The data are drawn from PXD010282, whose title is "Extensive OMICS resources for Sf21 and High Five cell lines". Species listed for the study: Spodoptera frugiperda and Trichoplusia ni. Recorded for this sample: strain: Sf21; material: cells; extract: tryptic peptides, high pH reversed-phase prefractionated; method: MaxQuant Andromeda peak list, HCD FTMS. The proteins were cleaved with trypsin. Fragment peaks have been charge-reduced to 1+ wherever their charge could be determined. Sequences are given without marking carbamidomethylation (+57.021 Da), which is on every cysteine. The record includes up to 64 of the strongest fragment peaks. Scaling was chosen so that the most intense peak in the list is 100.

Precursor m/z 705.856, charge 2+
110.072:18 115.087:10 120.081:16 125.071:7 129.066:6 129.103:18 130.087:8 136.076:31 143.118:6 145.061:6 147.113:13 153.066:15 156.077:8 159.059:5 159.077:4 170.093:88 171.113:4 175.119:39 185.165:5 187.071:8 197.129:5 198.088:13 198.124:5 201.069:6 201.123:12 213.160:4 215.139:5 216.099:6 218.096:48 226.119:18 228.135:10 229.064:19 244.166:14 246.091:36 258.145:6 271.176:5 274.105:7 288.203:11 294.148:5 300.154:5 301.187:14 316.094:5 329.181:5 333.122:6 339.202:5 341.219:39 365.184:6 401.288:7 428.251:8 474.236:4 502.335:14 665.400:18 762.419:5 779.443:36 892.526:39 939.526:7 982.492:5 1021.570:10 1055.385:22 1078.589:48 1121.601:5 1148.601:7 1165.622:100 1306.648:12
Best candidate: NMSGELNYTIIR
Posterior probability: 0.99
Not ruled out: none in contention
PTMs: none | Elemental formula: C60H99N17O20S | Bond coverage: 10 of 11 | Observed mass: 1409.697 Da
Peak annotations:
110.072 18 ?
115.087 10 ?
120.081 16 ?
125.071 7 ?
129.066 6 ?
129.103 18 ?
130.087 8 ?
136.076 31 immonium Y
143.118 6 ?
145.061 6 internal SG
147.113 13 ?
153.066 15 ?
156.077 8 ?
159.059 5 ?
159.077 4 internal GE-CO
170.093 88 ?
171.113 4 ?
175.119 39 y1
185.165 5 ?
187.071 8 internal GE
197.129 5 internal TI-H2O
198.088 13 ?
198.124 5 ?
201.069 6 ?
201.123 12 ?
213.160 4 ?
215.139 5 internal TI
216.099 6 ?
218.096 48 a2
226.119 18 ?
228.135 10 internal LN
229.064 19 b2-NH3
244.166 14 ?
246.091 36 b2
258.145 6 ?
271.176 5 y2-NH3
274.105 7 internal SGE
288.203 11 y2
294.148 5 ?
300.154 5 internal GEL
301.187 14 ?
316.094 5 b3-NH3
329.181 5 ?
333.122 6 b3
339.202 5 ?
341.219 39 ?
365.184 6 ?
401.288 7 y3
428.251 8 ?
474.236 4 ?
502.335 14 y4
665.400 18 y5
762.419 5 y6-NH3
779.443 36 y6
892.526 39 y7
939.526 7 ?
982.492 5 ?
1021.570 10 y8
1055.385 22 ?
1078.589 48 y9
1121.601 5 ?
1148.601 7 y10-NH3
1165.622 100 y10
1306.648 12 ?